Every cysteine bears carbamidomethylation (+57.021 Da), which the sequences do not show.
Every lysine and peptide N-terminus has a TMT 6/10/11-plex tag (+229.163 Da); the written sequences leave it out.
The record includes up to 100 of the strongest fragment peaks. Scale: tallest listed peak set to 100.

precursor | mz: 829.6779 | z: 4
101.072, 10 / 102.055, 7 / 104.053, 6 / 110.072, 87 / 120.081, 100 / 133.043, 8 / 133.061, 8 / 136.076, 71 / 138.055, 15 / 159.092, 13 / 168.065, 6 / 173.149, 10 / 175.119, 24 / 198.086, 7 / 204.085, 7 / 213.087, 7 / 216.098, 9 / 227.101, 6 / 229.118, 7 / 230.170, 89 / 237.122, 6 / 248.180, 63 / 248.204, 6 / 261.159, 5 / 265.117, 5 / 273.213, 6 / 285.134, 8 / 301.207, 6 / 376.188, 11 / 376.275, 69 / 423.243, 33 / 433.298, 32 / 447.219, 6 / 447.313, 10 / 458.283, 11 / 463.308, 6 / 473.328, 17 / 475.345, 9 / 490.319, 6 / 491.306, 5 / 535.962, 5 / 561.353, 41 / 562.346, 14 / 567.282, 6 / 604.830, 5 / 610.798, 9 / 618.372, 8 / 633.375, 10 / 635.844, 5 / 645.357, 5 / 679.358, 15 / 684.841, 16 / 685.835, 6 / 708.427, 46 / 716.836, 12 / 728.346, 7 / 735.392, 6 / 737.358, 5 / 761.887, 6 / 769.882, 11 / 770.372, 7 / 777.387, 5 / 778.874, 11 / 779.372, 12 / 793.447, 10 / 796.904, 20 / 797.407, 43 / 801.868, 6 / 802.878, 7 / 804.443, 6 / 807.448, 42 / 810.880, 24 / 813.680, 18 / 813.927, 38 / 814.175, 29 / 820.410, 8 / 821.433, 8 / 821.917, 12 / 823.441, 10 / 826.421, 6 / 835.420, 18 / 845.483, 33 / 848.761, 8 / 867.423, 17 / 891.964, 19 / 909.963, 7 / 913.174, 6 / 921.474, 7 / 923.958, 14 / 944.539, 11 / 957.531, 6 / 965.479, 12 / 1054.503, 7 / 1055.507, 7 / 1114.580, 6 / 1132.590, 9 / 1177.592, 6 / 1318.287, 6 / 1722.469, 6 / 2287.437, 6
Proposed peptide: M(+15.99)DRPMSGISPDSTLLFNTYVHFQGK
Conf.: 0.75
Alternative assignments: MDRPM(+15.99)SGISPDSTLLFNTYVHFQGK (0.25)
The doubt is over which residue is modified.
Observed mass: 3314.682 Da
Marked peaks (top candidate): y1 +K (376.275) | y2 +G (433.298) | y3 +Q (561.353) | y4 +F (708.427) | y5 +H (845.483) | y5^2 (423.243) | y6 +V (944.539) | y8^2 +TY (604.830) | y10^2 +FN (735.392) | b8^2 (567.282) | b9^2 +S (610.798) | b11^2 +PD (716.836) | b13^2 +ST (810.880) | b14^2 +L (867.423) | b15^2 +L (923.958) | b17^2 +FN (1054.503) | b4-NH3 (728.346) | b13-H2O^2 (801.868) | b19-H2O^2 (1177.592) | p-CH4SO^4 (813.680) | int. NT-H2O (198.086) | int. PD (213.087) | int. NT (216.098) | int. TY-CO (237.122) | int. LF (261.159) | int. TY (265.117) | int. HF (285.134) | Q immonium (101.072) | M immonium (104.053) | H immonium (110.072) | F immonium (120.081) | Y immonium (136.076) | tag ion (230.170) | p-CH4SO^4 13C (813.927) | p-CH4SO^4 13C2 (814.175)

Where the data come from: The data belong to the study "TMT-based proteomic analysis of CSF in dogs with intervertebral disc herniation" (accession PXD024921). The sample originates from Canis lupus familiaris. CSF proteins (35 µg) reduced, alkylated, acetone-precipitated, trypsin-digested, TMT 10-plex labelled with pooled internal standard (131); nano-LC on 50 cm PepMap C18, 120 min gradient, Q Exactive Plus positive DDA Top8. The digestion used trypsin. Source instrument: Q Exactive Plus.